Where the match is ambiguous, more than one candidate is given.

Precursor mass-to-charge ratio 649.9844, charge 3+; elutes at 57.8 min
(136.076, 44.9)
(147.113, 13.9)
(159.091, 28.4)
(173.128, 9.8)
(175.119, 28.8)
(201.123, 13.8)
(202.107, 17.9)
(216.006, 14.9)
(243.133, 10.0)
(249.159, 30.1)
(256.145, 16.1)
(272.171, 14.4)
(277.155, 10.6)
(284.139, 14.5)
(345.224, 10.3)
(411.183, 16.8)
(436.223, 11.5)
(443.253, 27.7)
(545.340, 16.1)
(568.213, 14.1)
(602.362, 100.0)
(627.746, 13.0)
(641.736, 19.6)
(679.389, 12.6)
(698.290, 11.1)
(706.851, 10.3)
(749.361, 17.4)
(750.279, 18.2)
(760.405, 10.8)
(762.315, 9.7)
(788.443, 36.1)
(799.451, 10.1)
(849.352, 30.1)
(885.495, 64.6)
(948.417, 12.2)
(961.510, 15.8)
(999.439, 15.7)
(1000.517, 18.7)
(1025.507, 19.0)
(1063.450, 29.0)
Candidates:
1) ASYGHSM(+15.99)VVDPWGTVVAR, almost certain, 99%
PTMs: oxidation on M7
Elemental formula: C86H130N24O26S
Monoisotopic mass: 1946.9309 Da
Error: +0.3 ppm
Share of listed intensity explained: 62%
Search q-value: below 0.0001
Order taken from the database: A1-M7, T14-V15, V16-A17
Peak assignments: 175.119 is y1, 345.224 is y3, 545.340 is y5, 602.362 is y6, 788.443 is y7, 885.495 is y8, 443.253 is y8(2+), 1000.517 is y9, 750.279 is b7, 849.352 is b8, 948.417 is b9, 1063.450 is b10, 173.128 is int TV-28, 201.123 is int TV, 256.145 is int PW-28, 284.139 is int PW, 136.076 is Imm-Y, 159.091 is Imm-W

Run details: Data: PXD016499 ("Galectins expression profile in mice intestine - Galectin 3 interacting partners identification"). The biological source of the sample is Mus musculus. Protease used: trypsin. The data were collected using HCD fragmentation.